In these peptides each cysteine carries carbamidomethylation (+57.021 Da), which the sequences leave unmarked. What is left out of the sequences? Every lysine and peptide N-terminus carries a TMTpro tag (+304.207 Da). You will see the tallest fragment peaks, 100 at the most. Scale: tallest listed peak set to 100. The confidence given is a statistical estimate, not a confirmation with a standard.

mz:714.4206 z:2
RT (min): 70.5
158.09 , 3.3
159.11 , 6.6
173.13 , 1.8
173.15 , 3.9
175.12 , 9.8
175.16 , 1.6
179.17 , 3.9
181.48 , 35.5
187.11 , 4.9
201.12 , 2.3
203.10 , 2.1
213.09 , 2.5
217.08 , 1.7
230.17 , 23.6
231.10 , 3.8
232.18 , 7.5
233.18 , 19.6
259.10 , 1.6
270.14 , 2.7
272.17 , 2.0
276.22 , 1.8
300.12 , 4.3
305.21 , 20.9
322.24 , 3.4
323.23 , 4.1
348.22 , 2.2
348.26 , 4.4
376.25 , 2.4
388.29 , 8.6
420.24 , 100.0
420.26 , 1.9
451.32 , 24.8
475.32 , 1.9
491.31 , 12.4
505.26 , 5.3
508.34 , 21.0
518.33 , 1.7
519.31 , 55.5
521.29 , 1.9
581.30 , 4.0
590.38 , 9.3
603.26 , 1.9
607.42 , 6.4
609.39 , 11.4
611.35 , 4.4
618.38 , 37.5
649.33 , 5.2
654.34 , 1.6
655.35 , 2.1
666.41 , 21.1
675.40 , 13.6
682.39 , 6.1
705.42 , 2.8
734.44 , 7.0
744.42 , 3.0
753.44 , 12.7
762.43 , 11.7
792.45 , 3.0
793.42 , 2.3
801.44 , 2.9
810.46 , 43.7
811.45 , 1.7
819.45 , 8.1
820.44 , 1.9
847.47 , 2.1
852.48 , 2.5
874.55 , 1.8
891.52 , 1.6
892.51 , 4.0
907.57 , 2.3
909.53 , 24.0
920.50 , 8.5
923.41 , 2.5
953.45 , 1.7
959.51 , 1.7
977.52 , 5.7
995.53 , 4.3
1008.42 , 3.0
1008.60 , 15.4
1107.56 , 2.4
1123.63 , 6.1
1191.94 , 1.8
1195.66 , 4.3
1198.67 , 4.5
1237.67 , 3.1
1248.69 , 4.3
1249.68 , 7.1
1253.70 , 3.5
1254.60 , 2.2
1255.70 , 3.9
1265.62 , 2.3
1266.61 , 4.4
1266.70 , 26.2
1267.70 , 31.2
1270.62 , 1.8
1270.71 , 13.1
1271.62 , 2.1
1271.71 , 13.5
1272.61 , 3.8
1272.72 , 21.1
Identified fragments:
y1 +K 451.32
y2 +G 508.34
y3 +T 609.39
y4 +G 666.41
y5 +S 753.44
y6 +G 810.46
y7 +V 909.53
y8 +V 1008.60
b1 +D 420.24
b2 +V 519.31
b3 +V 618.38
b4 +G 675.40
b5 +S 762.43
b6 +G 819.45
b7 +T 920.50
b8 +G 977.52
y6-H2O 792.45
y7-H2O 891.52
y7-NH3 892.51
b5-H2O 744.42
b6-H2O 801.44
b8-H2O 959.51
a2 491.31
a3 590.38
a5 734.44
prec-H2O++ 705.42
tag ion 305.21
Best hit: DVVGSGTGK (confidence 99%)
Molecular formula: C49[13C]14H108N12[15N]4O20 | Precursor mass error: -0.7 ppm | Intensity explained: 54% | Bonds covered: 8 of 8 | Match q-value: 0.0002 | Protein match: BCAS3 microtubule associated cell migration factor (Bcas3, F6VJ09) | Protein positions: 38-46 | Precursor neutral mass: 1426.827 Da | Stretches of unproven order: none

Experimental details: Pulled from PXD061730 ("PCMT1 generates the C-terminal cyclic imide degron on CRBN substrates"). Species listed for the study: Homo sapiens and Mus musculus. The sample: run type: fraction series; material: hippocampus; tmt channels: wild type and Crbn knockout mice (4 each); fraction: 4. Digestion of the proteins employed trypsin. Fragmentation by HCD; spectra measured on Orbitrap Eclipse.